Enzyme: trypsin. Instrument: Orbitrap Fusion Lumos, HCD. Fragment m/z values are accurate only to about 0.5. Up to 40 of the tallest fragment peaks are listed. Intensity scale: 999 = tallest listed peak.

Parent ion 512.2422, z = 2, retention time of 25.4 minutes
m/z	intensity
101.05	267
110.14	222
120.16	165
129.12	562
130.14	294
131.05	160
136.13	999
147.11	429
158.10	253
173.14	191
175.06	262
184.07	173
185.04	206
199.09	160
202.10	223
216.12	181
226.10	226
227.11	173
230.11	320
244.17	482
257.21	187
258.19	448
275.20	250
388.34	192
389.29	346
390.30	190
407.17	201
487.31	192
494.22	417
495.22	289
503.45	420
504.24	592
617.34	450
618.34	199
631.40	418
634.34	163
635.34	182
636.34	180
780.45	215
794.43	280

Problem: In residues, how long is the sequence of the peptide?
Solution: Residues: 8.

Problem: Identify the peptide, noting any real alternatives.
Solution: QDYLDNQK 99%

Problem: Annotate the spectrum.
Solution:
101.05 → a1
129.12 → y1-H2O
136.13 → immonium Y
147.11 → y1
216.12 → a2
226.10 → b2-H2O
244.17 → b2
257.21 → y2-H2O
258.19 → y2-NH3
275.20 → y2
389.29 → y3
407.17 → b3
503.45 → p-H2O++
504.24 → y4
617.34 → y5
618.34 → y5 iso1
635.34 → b5
780.45 → y6

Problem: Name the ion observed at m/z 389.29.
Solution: The identity of the m/z 389.29 peak is y3: the last 3 residues (NQK), charge 1+.

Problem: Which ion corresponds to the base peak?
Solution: The peak at m/z 136.13 is assigned to immonium Y, which represents the immonium ion of tyrosine.

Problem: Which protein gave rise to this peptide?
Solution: Succinate dehydrogenase subunit (Tb08.26E13.310, Q57X18), residues 179 to 186.